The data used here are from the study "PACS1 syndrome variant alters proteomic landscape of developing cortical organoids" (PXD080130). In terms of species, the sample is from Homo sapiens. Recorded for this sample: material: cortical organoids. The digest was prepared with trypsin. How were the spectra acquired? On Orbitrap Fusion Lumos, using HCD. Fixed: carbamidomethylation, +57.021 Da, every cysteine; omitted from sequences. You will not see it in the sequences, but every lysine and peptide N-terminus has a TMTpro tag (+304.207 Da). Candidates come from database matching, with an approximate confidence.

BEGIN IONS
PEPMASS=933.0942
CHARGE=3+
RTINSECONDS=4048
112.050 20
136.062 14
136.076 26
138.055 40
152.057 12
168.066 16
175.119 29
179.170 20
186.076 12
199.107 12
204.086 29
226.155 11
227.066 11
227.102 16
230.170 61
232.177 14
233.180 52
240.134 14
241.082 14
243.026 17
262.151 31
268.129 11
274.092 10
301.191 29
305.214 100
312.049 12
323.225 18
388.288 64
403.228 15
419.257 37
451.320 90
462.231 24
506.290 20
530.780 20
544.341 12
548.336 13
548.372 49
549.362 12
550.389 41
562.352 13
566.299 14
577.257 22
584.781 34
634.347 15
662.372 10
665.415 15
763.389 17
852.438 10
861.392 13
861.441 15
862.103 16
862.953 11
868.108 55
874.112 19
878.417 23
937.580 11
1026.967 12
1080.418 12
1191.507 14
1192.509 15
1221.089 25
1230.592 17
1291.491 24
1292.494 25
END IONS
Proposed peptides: {"NSQEDS(ph)EDS(ph)EDKDVK": "near certain"}
Formula: C90[13C]21H182N22[15N]6O50P2 | Calculated monoisotopic mass: 2796.2561 Da | Precursor mass error: +1.7 ppm | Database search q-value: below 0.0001 | Protein: Nuclear ubiquitous casein and cyclin-dependent kinase substrate 1 (NUCKS1, Q9H1E3) | Location: 53-67 | Neutral mass: 2796.261 Da | Order not shown by the fragments: S6-D11
Fragment matches: y1 = 451.320, y2 = 550.389, y3 = 665.415, y4^2 = 549.362, b1 = 419.257, b2 = 506.290, b3 = 634.347, b4 = 763.389, b5 = 878.417, b5-NH3 = 861.392, b8-H3PO4 = 1191.507, whole tag = 305.214, b8-H3PO4 13C = 1192.509